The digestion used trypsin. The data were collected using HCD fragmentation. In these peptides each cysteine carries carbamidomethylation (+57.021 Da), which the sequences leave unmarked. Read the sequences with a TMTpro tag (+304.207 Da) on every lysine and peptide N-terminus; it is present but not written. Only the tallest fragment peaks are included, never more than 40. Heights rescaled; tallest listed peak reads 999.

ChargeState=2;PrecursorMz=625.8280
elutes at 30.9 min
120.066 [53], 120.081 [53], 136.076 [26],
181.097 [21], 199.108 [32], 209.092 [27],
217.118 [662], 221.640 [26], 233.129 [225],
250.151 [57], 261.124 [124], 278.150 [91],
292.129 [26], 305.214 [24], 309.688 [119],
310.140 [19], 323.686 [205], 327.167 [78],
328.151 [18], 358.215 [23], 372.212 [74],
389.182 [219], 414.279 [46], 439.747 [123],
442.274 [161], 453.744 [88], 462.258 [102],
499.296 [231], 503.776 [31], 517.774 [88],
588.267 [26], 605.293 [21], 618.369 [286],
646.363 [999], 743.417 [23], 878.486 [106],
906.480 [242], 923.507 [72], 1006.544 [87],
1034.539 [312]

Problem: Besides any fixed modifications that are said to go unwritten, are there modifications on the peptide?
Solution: No, nothing to report.

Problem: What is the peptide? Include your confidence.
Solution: {"HGFPYQPT": "99%"}

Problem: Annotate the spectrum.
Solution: 120.066 -> y1 | 120.081 -> imm(F) | 136.076 -> imm(Y) | 199.108 -> y2-H2O | 217.118 -> y2 | 233.129 -> internal-PY-CO | 261.124 -> internal-PY | 292.129 -> internal-YQ | 305.214 -> whole tag | 327.167 -> y3-H2O | 328.151 -> y3-NH3 | 372.212 -> b4++ | 389.182 -> internal-PYQ | 414.279 -> a1 | 442.274 -> b1 | 453.744 -> b5++ | 499.296 -> b2 | 517.774 -> b6++ | 588.267 -> y5-NH3 | 605.293 -> y5 | 618.369 -> a3 | 646.363 -> b3 | 743.417 -> b4 | 878.486 -> a5 | 906.480 -> b5 | 1006.544 -> a6 | 1034.539 -> b6

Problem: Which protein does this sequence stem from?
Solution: Syntaxin-binding protein 5-like (Stxbp5l, Q5DQR4), residues 66 to 73.

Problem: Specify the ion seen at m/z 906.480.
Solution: m/z 906.480 corresponds to b5, i.e. the first 5 residues (HGFPY), charge 1+.